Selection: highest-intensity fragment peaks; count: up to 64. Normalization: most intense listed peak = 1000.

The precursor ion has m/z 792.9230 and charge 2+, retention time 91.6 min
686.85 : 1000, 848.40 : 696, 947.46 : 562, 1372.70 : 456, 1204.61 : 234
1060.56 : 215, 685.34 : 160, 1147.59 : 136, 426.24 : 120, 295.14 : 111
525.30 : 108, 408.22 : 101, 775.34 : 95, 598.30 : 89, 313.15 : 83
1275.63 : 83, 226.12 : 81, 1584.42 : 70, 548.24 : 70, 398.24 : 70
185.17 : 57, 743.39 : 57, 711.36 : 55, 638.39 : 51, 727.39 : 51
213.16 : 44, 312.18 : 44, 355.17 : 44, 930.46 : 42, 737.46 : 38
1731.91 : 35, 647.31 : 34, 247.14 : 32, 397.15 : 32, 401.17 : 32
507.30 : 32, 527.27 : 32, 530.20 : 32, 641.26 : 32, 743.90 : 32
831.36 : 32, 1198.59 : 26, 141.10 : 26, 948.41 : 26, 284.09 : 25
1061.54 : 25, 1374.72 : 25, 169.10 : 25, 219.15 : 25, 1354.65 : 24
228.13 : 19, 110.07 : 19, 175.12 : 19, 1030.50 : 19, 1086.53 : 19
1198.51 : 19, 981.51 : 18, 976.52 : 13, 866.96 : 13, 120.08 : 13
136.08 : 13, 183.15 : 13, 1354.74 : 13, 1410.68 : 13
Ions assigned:
175.12: y(1)
312.18: y(2)
527.27: y(4)
598.30: y(5)
685.34: y(6)
848.40: y(7)
947.46: y(8)
1060.56: y(9)
1147.59: y(10)
1204.61: y(11)
1275.63: y(12)
1372.70: y(13)
686.85: y(13)++
743.39: y(14)++
213.16: b(2)
525.30: b(6)
638.39: b(7)
737.46: b(8)
831.36: y(7)-NH3
930.46: y(8)-NH3
507.30: b(6)-H2O
185.17: a(2)
141.10: internal-PA-CO
169.10: internal-PA
226.12: internal-PAG
426.24: internal-PAGSI
110.07: Imm-H
136.08: Imm-Y
ID: VIPAGSIVYSANTHR
Certainty: 90%
Lower-ranked matches: none
Modified residues: none
Elemental formula: C70H113N21O21
Monoisotopic mass: 1583.8420 Da
Mass error: -6.6 ppm
Intensity explained: 77%
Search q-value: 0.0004
Peptide ends: one end was not made by the enzyme
Order taken from the database: N12-T13

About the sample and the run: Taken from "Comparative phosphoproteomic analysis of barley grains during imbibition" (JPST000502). Recorded for this sample: organism: Hordeum vulgare; strain: Golden Promise; material: embryo; extract: phosphopeptide enrichment (HAMMOC, titania). The proteins were cleaved with trypsin. Acquisition instrument: TripleTOF 5600.